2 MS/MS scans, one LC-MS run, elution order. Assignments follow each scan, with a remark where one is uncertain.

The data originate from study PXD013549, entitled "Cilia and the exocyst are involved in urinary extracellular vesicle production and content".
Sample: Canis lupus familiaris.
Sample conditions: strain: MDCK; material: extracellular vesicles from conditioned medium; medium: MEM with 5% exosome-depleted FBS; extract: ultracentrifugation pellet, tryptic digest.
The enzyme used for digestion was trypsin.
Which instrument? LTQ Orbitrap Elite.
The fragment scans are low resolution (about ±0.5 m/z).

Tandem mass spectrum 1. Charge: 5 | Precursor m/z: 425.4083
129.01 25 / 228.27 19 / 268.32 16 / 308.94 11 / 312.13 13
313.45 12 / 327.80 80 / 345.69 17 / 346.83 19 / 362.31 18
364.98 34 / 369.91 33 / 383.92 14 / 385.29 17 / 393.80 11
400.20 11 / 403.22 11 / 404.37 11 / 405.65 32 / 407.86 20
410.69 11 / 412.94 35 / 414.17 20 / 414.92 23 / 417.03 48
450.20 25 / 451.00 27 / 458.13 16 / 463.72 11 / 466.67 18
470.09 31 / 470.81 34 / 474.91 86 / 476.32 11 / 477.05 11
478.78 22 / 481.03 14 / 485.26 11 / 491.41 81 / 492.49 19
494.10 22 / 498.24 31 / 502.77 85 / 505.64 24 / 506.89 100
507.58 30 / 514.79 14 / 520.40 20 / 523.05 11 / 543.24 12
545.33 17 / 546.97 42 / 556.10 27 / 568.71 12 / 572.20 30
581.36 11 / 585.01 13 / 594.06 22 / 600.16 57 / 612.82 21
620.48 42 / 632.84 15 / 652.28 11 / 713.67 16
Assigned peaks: 129.01 [a_1], 312.13 [y_2], 491.41 [y_8++], 507.58 [b_8++], 543.24 [y_4], 600.16 [b_10++], 620.48 [y_10++]
Matches:
- [Carbamidomethyl]-VKVKDQEEEGPHFC[Carbamidomethyl]AHR (less likely)
- VKVK[Carbamidomethyl]DQEEEGPHFC[Carbamidomethyl]AHR (less likely)
- VKVKDQE[Carbamidomethyl]EEGPHFC[Carbamidomethyl]AHR (less likely)
- VKVKD[Carbamidomethyl]QEEEGPHFC[Carbamidomethyl]AHR (less likely)
Localization is not certain.

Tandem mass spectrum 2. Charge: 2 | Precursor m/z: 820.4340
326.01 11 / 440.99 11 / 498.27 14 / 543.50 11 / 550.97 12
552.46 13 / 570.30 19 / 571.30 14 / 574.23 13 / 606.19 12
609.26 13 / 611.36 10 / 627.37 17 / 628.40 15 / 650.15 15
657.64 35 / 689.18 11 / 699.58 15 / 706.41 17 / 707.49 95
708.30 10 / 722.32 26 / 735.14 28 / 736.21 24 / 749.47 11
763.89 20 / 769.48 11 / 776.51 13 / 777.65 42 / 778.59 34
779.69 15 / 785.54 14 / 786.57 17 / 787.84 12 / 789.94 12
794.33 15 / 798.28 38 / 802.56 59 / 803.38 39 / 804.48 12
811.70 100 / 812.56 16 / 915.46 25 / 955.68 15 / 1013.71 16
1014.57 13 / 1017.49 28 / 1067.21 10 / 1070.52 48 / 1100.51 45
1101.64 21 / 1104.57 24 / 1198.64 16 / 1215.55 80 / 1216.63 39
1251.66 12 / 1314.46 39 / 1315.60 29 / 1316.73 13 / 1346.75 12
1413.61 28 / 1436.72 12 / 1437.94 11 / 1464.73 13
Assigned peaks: 550.97 [y_8++], 570.30 [y_4], 657.64 [y_10++], 707.49 [y_11++], 763.89 [y_12++], 811.70 [parent-H2O++], 915.46 [y_7], 955.68 [b_8], 1070.52 [b_9], 1100.51 [y_8], 1101.64 [y_8 isotope], 1215.55 [y_9], 1216.63 [y_9 isotope], 1314.46 [y_10], 1315.60 [y_10 isotope], 1346.75 [b_11], 1413.61 [y_11]
Matches:
- LLVVDK[Carbamidomethyl]ETDEFFK (more likely than not)